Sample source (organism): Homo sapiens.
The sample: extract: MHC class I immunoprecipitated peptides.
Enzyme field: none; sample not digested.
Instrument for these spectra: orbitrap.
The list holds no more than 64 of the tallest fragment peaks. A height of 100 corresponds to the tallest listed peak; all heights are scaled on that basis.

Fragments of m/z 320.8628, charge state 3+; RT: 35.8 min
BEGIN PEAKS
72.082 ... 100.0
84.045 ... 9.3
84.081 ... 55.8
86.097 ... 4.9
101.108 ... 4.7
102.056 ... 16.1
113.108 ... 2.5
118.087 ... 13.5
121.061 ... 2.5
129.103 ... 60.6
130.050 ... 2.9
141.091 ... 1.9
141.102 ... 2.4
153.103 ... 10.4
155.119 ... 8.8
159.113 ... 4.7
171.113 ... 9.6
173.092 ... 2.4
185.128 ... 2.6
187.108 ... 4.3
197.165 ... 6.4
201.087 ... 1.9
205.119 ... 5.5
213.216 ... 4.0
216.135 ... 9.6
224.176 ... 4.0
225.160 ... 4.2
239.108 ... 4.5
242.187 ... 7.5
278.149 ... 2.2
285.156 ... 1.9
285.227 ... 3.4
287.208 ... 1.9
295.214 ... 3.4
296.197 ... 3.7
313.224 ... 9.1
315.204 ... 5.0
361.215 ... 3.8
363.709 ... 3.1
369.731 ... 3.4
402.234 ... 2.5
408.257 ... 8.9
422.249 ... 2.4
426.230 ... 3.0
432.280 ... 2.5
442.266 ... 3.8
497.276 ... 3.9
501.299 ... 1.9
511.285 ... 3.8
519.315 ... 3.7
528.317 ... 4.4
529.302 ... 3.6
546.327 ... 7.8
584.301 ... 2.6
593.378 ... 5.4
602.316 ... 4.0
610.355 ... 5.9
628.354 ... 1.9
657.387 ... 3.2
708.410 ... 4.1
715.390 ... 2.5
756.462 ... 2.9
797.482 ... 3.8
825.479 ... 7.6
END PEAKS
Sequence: KLAESKVSV
Certainty: confident
Other contenders: none
Mods: none
Elemental formula: C42H77N11O14
Error: +1.5 ppm
Matched intensity: 62%
Backbone bonds with an ion: 7 of 8
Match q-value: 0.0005
Protein: Protein SCAF11 (SCAF11, Q99590)
Location: 1354-1362
Organism: Homo sapiens
Peak assignments: {"immonium V": 72.08, "immonium K-NH3": 84.08, "immonium E": 102.06, "y1": 118.09, "internal-SK": 216.14, "immonium E-H2O": 84.05, "b3": 313.22, "b8-H2O": 825.48, "b2": 242.19, "y2": 205.12, "internal-SKV": 315.20, "immonium L/I": 86.10, "a1": 101.11, "y2-H2O": 187.11, "b2-NH3": 225.16, "b2-H2O": 224.18, "b4": 442.27, "b5-H2O": 511.29, "b3-NH3": 296.20, "y5": 519.32, "b5": 529.30, "b3-H2O": 295.21, "a3": 285.23, "b7-H2O^2": 369.73, "b6": 657.39, "b7": 756.46, "internal-LA": 185.13, "internal-SKVS": 402.23, "y4": 432.28, "b8^2": 422.25, "internal-AE-CO": 173.09, "y5-H2O": 501.30, "internal-AE": 201.09}